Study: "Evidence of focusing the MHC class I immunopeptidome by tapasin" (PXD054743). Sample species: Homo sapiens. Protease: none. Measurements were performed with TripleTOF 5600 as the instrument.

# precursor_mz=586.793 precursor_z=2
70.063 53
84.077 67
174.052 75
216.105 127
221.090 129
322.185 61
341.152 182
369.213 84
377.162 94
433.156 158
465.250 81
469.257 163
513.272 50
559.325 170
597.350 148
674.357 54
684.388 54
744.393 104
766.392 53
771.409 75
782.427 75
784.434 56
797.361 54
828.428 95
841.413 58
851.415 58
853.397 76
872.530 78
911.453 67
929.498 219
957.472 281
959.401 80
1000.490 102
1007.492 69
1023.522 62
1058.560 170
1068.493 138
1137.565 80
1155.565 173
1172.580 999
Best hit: NEGQFKFRF (0.99)
Chemical formula: C55H77N15O14
Theoretical neutral mass: 1171.5774 Da
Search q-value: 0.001
Protein: Tripartite motif-containing protein 3 (TRIM3, O75382)
Position in protein: 515-523
Protein's organism: Homo sapiens
Order not shown by the fragments: G3-Q4
Explained peaks: {"a2+": 216.11, "y2+": 322.19, "y7++": 465.25, "y3+": 469.26, "y4+": 597.35, "y5+": 744.39, "b7+": 851.42, "y7+": 929.50, "b8+": 1007.49, "y8+": 1058.56, "precursor+": 1172.58}